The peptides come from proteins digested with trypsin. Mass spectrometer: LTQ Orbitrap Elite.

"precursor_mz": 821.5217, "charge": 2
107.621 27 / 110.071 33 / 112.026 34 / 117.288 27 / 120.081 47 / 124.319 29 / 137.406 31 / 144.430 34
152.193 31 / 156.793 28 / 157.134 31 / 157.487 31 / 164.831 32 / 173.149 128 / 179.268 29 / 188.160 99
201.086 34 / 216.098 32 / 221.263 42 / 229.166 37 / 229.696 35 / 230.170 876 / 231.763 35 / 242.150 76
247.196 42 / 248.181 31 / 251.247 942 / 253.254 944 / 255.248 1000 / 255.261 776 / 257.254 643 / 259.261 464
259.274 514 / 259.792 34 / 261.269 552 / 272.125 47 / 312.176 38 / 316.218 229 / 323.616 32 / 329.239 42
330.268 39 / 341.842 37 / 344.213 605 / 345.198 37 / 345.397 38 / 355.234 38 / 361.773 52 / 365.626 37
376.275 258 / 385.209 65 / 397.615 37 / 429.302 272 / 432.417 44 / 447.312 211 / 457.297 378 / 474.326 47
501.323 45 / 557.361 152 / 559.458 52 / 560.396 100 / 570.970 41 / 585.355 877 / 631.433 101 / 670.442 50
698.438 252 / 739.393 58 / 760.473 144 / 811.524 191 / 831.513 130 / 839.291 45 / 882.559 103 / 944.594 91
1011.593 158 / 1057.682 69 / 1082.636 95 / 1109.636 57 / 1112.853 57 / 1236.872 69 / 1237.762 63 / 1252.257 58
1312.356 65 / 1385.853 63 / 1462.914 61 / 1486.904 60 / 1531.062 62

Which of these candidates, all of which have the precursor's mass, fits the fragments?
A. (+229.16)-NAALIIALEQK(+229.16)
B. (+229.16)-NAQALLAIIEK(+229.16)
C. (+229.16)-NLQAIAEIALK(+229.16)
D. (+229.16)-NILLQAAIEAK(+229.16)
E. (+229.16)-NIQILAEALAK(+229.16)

E
How many b and y ions match? 2 for A, 2 for B, 7 for C, 8 for D and 16 for E.

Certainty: high, 99%
Peak identities: 376.275 (y1) | 447.312 (y2) | 560.396 (y3) | 631.433 (y4) | 760.473 (y5) | 831.513 (y6) | 944.594 (y7) | 1057.682 (y8) | 344.213 (b1) | 457.297 (b2) | 585.355 (b3) | 698.438 (b4) | 811.524 (b5) | 882.559 (b6) | 1011.593 (b7) | 1082.636 (b8) | 316.218 (a1) | 429.302 (a2) | 557.361 (a3) | 670.442 (a4) | 272.125 (int(AEA)) | 355.234 (int(IQI)) | 385.209 (int(LAEA)) | 230.170 (tag ion)